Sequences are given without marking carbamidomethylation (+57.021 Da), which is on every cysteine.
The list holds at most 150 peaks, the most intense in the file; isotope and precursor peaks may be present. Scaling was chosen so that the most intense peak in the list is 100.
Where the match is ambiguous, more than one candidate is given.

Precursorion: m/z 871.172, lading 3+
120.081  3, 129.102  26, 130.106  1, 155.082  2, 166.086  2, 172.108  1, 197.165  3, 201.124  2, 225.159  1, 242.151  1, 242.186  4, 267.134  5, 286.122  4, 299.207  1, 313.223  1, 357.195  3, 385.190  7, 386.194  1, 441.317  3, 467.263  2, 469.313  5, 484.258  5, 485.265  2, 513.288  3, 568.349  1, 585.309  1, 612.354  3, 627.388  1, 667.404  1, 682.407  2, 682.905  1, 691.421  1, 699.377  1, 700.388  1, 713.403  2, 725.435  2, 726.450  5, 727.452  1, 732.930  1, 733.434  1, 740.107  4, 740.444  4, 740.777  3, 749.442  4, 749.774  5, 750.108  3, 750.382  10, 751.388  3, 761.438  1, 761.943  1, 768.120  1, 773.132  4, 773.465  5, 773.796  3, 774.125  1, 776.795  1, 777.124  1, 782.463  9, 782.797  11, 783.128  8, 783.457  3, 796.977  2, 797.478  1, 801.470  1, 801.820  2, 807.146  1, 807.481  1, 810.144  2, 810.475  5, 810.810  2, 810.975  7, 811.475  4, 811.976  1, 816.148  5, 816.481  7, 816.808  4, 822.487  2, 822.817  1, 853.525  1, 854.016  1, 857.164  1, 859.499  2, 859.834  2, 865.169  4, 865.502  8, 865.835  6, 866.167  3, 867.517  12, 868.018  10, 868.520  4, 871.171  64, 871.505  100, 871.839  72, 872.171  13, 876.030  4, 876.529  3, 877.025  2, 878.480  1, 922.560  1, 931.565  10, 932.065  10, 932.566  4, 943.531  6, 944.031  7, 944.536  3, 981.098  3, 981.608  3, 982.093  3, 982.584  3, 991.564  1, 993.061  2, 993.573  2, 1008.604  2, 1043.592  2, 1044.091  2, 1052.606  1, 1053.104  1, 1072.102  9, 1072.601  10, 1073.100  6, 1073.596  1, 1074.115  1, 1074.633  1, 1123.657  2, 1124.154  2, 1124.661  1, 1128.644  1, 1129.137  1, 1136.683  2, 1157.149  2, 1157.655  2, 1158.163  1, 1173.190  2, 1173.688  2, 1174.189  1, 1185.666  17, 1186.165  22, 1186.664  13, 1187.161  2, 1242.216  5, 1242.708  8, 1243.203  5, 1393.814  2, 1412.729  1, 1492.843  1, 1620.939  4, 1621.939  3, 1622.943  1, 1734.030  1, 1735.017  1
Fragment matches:
- 166.086: y(1) +F
- 267.134: y(2) +T
- 750.382: y(7)
- 878.480: y(8) +K
- 991.564: y(9) +L
- 943.531: y(18)++
- 993.061: y(19)++ +V
- 1043.592: y(20)++ +T
- 1072.102: y(21)++ +G
- 1128.644: y(22)++ +I
- 1157.149: y(23)++ +G
- 1185.666: y(24)++ +G
- 1242.216: y(25)++ +I
- 242.186: b(2) +KI
- 299.207: b(3) +G
- 469.313: b(5) +GI
- 627.388: b(7) +GT
- 726.450: b(8) +V
- 568.349: b(12)++
- 682.407: b(14)++ +VE
- 732.930: b(15)++ +T
- 761.438: b(16)++ +G
- 1620.939: b(17) +V
- 810.975: b(17)++
- 1734.030: b(18) +L
- 867.517: b(18)++
- 931.565: b(19)++ +K
- 1008.604: b(21)++ +PG
- 1123.657: b(23)++ +MV
- 1173.190: b(24)++ +V
- 225.159: b(2)-NH3
- 441.317: a(5)
- 865.169: prec-H2O+++
- 865.502: prec-NH3+++
- 871.171: prec+++
- 155.082: PG internal
- 201.124: TV internal
- 286.122: PGM internal
- 385.190: PGMV internal
- 484.258: PGMVV internal
- 585.309: PGMVVT internal
- 120.081: Imm-F
- 386.194: PGMV internal iso1
- 485.265: PGMVV internal iso1
- 682.905: b(14)++ iso1
- 727.452: b(8) iso1
- 733.434: b(15)++ iso1
- 751.388: y(7) iso1
- 761.943: b(16)++ iso1
- 811.475: b(17)++ iso1
- 811.976: b(17)++ iso2
- 865.835: prec-NH3+++ iso1
- 866.167: prec-NH3+++ iso2
- 868.018: b(18)++ iso1
- 868.520: b(18)++ iso2
- 871.505: prec+++ iso1
- 871.839: prec+++ iso2
- 872.171: prec+++ iso3
- 932.065: b(19)++ iso1
- 932.566: b(19)++ iso2
- 944.031: y(18)++ iso1
- 944.536: y(18)++ iso2
- 1044.091: y(20)++ iso1
- 1072.601: y(21)++ iso1
- 1073.100: y(21)++ iso2
- 1073.596: y(21)++ iso3
- 1124.154: b(23)++ iso1
- 1124.661: b(23)++ iso2
- 1129.137: y(22)++ iso1
- 1157.655: y(23)++ iso1
- 1158.163: y(23)++ iso2
- 1173.688: b(24)++ iso1
- 1174.189: b(24)++ iso2
- 1186.165: y(24)++ iso1
- 1186.664: y(24)++ iso2
- 1187.161: y(24)++ iso3
- 1242.708: y(25)++ iso1
- 1243.203: y(25)++ iso2
- 1621.939: b(17) iso1
- 1622.943: b(17) iso2
Shortlist:
- KIGGIGTVPVGRVETGVLKPGMVVTF	0.99
Mods: none | Intensity explained: 74% | Bond coverage: 19 of 25 | Precursor neutral mass: 2610.494 Da

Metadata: Derived from Homo sapiens. Recorded for this sample: strain: HEK 293T; extract: chymotrypsin digest. The peptides result from digestion with chymotrypsin. Spectra were acquired by HCD fragmentation; the instrument was Q Exactive.